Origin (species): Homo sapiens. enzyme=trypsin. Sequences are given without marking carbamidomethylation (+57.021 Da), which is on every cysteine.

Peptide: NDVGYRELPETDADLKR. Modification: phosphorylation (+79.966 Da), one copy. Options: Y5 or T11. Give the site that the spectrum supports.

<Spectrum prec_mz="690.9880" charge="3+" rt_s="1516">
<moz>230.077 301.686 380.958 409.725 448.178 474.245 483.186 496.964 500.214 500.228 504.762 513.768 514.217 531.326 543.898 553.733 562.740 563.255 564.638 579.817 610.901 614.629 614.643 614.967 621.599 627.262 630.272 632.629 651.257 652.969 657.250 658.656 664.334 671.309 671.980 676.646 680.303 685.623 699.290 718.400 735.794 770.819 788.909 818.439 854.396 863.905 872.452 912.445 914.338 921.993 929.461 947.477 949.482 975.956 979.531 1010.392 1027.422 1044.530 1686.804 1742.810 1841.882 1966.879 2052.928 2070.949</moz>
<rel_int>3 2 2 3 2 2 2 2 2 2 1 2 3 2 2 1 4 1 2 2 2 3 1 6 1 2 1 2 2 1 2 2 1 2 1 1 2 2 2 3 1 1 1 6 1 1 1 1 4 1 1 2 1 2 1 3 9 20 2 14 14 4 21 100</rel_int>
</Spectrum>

The evidence from y7 at 818.439, b7 at 914.338 and b8 at 1027.422 fits Y5 and not T11. The modified site is Y5, giving NDVGY(ph)RELPETDADLKR.

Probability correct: 99%
Peak labels: 230.077 b2, 301.686 y5 2+, 409.725 y7 2+, 474.245 y8 2+, 513.768 y9-H2O 2+, 514.217 b8 2+, 531.326 y4, 553.733 b9-H2O 2+, 562.740 b9 2+, 614.629 y15 3+, 614.967 y15 3+ isotope, 627.262 b10 2+, 652.969 y16 3+, 770.819 b13 2+, 818.439 y7, 912.445 y15-H2O 2+, 914.338 b7, 929.461 y8-H2O, 947.477 y8, 1010.392 b8-NH3, 1027.422 b8, 1044.530 y9, 1742.810 y14, 1841.882 y15, 2070.949 prec